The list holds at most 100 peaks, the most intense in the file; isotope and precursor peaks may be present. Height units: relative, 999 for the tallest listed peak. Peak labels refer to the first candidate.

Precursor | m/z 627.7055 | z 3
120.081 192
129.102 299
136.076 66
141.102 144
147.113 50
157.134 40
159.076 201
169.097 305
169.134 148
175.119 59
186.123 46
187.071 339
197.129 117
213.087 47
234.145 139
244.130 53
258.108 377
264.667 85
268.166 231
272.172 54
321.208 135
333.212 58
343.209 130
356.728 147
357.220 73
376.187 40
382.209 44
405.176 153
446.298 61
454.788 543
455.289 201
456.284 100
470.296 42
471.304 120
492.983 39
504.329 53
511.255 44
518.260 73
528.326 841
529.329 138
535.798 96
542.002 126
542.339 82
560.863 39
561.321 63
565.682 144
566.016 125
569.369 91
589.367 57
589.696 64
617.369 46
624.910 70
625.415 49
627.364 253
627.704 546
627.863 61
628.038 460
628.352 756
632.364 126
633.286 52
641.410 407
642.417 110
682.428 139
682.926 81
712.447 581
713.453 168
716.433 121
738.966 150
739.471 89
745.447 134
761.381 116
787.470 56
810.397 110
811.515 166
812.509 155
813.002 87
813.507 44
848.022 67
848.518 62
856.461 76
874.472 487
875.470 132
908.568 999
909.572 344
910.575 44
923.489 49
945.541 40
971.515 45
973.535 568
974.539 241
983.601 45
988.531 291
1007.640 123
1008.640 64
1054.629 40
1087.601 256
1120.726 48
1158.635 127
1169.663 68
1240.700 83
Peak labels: 175.119 [y1 +R], 272.172 [y2 +P], 343.209 [y3 +A], 471.304 [y4 +K], 528.326 [y5 +G], 264.667 [y5++], 641.410 [y6 +L], 321.208 [y6++], 712.447 [y7 +A], 356.728 [y7++], 811.515 [y8 +V], 908.568 [y9 +P], 454.788 [y9++], 1007.640 [y10 +V], 1120.726 [y11 +L], 560.863 [y11++], 624.910 [y12++ +K], 682.428 [y13++ +D], 738.966 [y14++ +L], 542.002 [y15+++ +F], 848.022 [y16++ +A], 565.682 [y16+++], 187.071 [b2 +DA], 258.108 [b3 +A], 405.176 [b4 +F], 518.260 [b5 +L], 633.286 [b6 +D], 761.381 [b7 +K], 874.472 [b8 +L], 973.535 [b9 +V], 535.798 [b10++ +P], 1169.663 [b11 +V], 1240.700 [b12 +A], 856.461 [b8-H2O], 159.076 [a2], 945.541 [a9], 627.704 [precursor+++], 141.102 [int AP-CO], 169.097 [int AP], 169.134 [int VP-CO], 186.123 [int GK], 197.129 [int VP], 244.130 [int DK], 268.166 [int PVA], 376.187 [int FLD], 456.284 [int DKLV], 470.296 [int LDKL], 120.081 [imm(F)], 455.289 [y9++ iso1], 529.329 [y5 iso1], 542.339 [y15+++ iso1], 566.016 [y16+++ iso1], 625.415 [y12++ iso1], 628.038 [precursor+++ iso1], 642.417 [y6 iso1], 682.926 [y13++ iso1], 713.453 [y7 iso1], 739.471 [y14++ iso1], 848.518 [y16++ iso1], 875.470 [b8 iso1], 909.572 [y9 iso1], 910.575 [y9 iso2], 974.539 [b9 iso1], 1008.640 [y10 iso1]
Shortlist:
#1 DAAFLDKLVPVALGKAPR (prob. 0.99)
PTMs: none | Theoretical neutral mass: 1880.0884 Da | Backbone bonds with an ion: 16 of 17 | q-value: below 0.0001 | Protein: Trypsin-like protein serine protease typically periplasmic contain C-terminal PDZ domain-like protein (Amuc_0670, B2UPX2) | Protein's organism: Akkermansia muciniphila

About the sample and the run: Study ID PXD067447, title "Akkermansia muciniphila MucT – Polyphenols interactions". The biological material was derived from Akkermansia muciniphila ATCC BAA-835. Sample conditions: strain: MucT (ATCC BAA-835); material: cells; medium: basal medium; treatment: vehicle control; time: 12 h. The digest was prepared with trypsin. Which instrument and fragmentation? Orbitrap Exploris 480 and HCD.